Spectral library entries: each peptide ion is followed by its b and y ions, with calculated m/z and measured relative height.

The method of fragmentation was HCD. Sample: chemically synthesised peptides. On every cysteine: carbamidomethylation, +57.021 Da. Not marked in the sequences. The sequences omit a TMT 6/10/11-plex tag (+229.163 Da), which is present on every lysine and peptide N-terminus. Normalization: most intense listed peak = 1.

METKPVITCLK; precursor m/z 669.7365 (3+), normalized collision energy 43
(1416.901 0.01) "y8",
(1358.812 0.02) "b8",
(1257.764 0.04) "b7",
(1144.680 0.06) "b6",
(1059.643 0.52) "y7",
(1045.612 0.02) "b5",
(962.591 0.10) "y6",
(948.559 0.15) "b4",
(863.522 0.30) "y5",
(823.999 0.05) "y10^2",
(816.467 0.04) "b10^2",
(759.925 0.09) "b9^2",
(759.478 0.05) "y9^2",
(750.438 0.69) "y4",
(708.954 0.05) "y8^2",
(679.910 0.09) "b8^2",
(649.390 0.40) "y3",
(629.386 0.25) "b7^2",
(591.301 0.28) "b3",
(572.844 0.61) "b6^2",
(523.309 0.18) "b5^2",
(490.253 0.61) "b2",
(489.360 0.44) "y2",
(474.783 0.71) "b4^2",
(376.276 1.00) "y1",
(361.211 0.50) "b1"

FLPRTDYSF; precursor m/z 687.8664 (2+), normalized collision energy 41
(998.494 0.15) "y8",
(959.551 0.04) "b6",
(885.410 0.22) "y7",
(844.524 0.01) "b5",
(788.357 0.02) "y6",
(605.327 0.07) "b8^2",
(587.375 0.02) "b3",
(561.811 0.04) "b7^2",
(490.323 1.00) "b2",
(480.279 0.74) "b6^2",
(422.766 0.04) "b5^2",
(377.239 0.60) "b1",
(372.242 0.13) "b4^2",
(253.118 0.13) "y2",
(166.086 0.17) "y1"

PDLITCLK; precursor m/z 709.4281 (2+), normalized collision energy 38
(1091.633 0.03) "y7",
(1042.580 0.04) "b7",
(976.606 0.17) "y6",
(929.496 0.06) "b6",
(863.522 0.10) "y5",
(769.466 0.08) "b5",
(750.438 0.30) "y4",
(668.418 0.24) "b4",
(649.390 0.15) "y3",
(555.334 0.34) "b3",
(489.360 0.13) "y2",
(442.250 1.00) "b2",
(376.276 0.37) "y1",
(327.223 0.01) "b1"

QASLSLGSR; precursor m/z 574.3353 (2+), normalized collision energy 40
(886.520 0.12) "b7",
(829.498 0.09) "b6",
(790.442 0.40) "y8",
(719.405 0.21) "y7",
(716.414 0.64) "b5",
(632.373 0.09) "y6",
(629.382 0.42) "b4",
(519.289 0.16) "y5",
(516.298 0.63) "b3",
(432.257 0.13) "y4",
(429.266 0.36) "b2",
(358.229 0.81) "b1",
(319.172 0.16) "y3",
(262.151 0.09) "y2",
(175.119 1.00) "y1"

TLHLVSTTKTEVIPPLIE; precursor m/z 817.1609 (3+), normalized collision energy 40
(981.593 0.02) "b7",
(941.574 0.13) "b13^2",
(885.032 0.40) "b12^2",
(835.498 1.00) "b11^2",
(793.513 0.16) "b5",
(770.977 0.12) "b10^2",
(720.453 0.10) "b9^2",
(694.445 0.23) "b4",
(581.361 0.50) "b3",
(568.334 0.57) "y5",
(471.281 0.14) "y4",
(444.302 0.27) "b2",
(440.776 0.06) "b6^2",
(397.260 0.10) "b5^2",
(347.726 0.22) "b4^2",
(331.218 0.18) "b1",
(291.184 0.28) "b3^2",
(261.145 0.20) "y2",
(148.060 0.10) "y1"

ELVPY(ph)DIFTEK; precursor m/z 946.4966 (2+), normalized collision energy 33
(1533.780 0.03) "y10",
(1420.696 0.10) "y9",
(1321.628 0.56) "y8",
(1026.475 0.06) "b6",
(866.518 0.14) "y5",
(753.434 0.07) "y4",
(661.318 0.06) "y8^2",
(606.366 0.08) "y3",
(571.365 1.00) "b3",
(505.318 0.10) "y2",
(472.297 0.53) "b2",
(376.276 0.32) "y1",
(359.213 0.20) "b1"

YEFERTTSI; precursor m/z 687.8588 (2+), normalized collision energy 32
(853.441 0.50) "y7",
(798.387 0.50) "b4",
(669.345 0.50) "b3",
(622.311 1.00) "b8^2",
(577.330 0.50) "y5",
(522.276 1.00) "b2",
(477.748 1.00) "b5^2",
(393.234 1.00) "b1",
(219.134 1.00) "y2"

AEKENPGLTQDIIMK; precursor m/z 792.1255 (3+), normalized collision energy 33
(1344.776 0.10) "y10",
(1077.618 0.26) "y7",
(1037.585 0.03) "y14^2",
(1030.593 0.18) "b5",
(1000.050 0.03) "b14^2",
(976.570 0.21) "y6",
(934.530 0.10) "b13^2",
(916.550 0.08) "b4",
(877.988 0.31) "b12^2",
(848.511 0.23) "y5",
(821.446 1.00) "b11^2",
(763.933 0.21) "b10^2",
(733.484 0.31) "y4",
(699.903 0.26) "b9^2",
(672.892 0.10) "y10^2",
(649.379 0.41) "b8^2",
(620.400 0.38) "y3",
(592.837 0.54) "b7^2",
(564.327 0.08) "b6^2",
(515.800 0.36) "b5^2",
(507.316 0.41) "y2",
(458.779 0.18) "b4^2",
(376.276 0.28) "y1",
(301.207 0.05) "b1"

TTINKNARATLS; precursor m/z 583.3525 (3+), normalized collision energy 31
(709.420 0.50) "y11^2",
(659.393 1.00) "b4",
(658.896 0.50) "y10^2",
(602.354 0.50) "y9^2",
(601.369 1.00) "b7^2",
(565.850 0.50) "b6^2",
(508.829 0.50) "b5^2",
(432.266 0.50) "b2",
(331.218 0.50) "b1"

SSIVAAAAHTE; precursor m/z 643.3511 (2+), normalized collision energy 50
(900.535 0.01) "b8",
(829.498 0.11) "b7",
(758.461 0.40) "b6",
(687.424 0.89) "b5",
(616.387 0.96) "b4",
(517.318 1.00) "b3",
(404.234 0.74) "b2",
(386.167 0.03) "y3",
(317.202 0.24) "b1",
(249.108 0.06) "y2",
(148.060 0.08) "y1"

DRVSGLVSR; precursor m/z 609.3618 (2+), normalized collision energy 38
(956.573 0.10) "b7",
(873.526 0.06) "y8",
(857.504 0.11) "b6",
(744.420 0.03) "b5",
(717.425 0.26) "y7",
(687.399 0.02) "b4",
(618.357 0.15) "y6",
(522.306 0.23) "b8^2",
(501.298 0.13) "b2",
(478.790 0.19) "b7^2",
(437.267 1.00) "y8^2",
(429.256 0.17) "b6^2",
(361.219 0.02) "y3",
(345.197 0.34) "b1",
(262.151 0.09) "y2",
(175.119 0.88) "y1"

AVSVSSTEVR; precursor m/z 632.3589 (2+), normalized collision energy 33
(1089.599 0.21) "b9",
(990.531 0.73) "b8",
(963.511 0.41) "y9",
(864.442 0.47) "y8",
(861.488 0.13) "b7",
(777.410 0.13) "y7",
(760.440 0.16) "b6",
(678.342 0.16) "y6",
(673.408 0.22) "b5",
(591.310 0.10) "y5",
(586.376 0.28) "b4",
(504.278 0.04) "y4",
(487.308 0.20) "b3",
(400.276 0.47) "b2",
(301.207 0.65) "b1",
(274.187 1.00) "y2",
(175.119 0.93) "y1"

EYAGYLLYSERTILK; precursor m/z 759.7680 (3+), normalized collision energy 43
(1464.899 0.03) "y10",
(1418.704 0.02) "b10",
(1351.815 0.04) "y9",
(1289.661 0.02) "b9",
(1238.731 0.06) "y8",
(1202.630 0.04) "b8",
(1075.667 0.03) "y7",
(1039.566 0.19) "b7",
(960.046 0.08) "y14^2",
(951.514 0.02) "b14^2",
(926.482 0.44) "b6",
(894.972 0.02) "b13^2",
(878.514 0.03) "y13^2",
(859.593 0.02) "y5",
(842.995 0.06) "y12^2",
(838.430 0.02) "b12^2",
(813.398 0.77) "b5",
(787.906 0.04) "b11^2",
(732.953 0.03) "y10^2",
(703.492 0.23) "y4",
(676.411 0.05) "y9^2",
(650.335 0.78) "b4",
(619.869 0.03) "y8^2",
(602.444 0.21) "y3",
(593.313 0.30) "b3",
(538.337 0.03) "y7^2",
(522.276 0.39) "b2",
(494.821 0.05) "y6^2",
(489.360 0.57) "y2",
(430.300 0.15) "y5^2",
(376.276 0.87) "y1",
(359.213 1.00) "b1"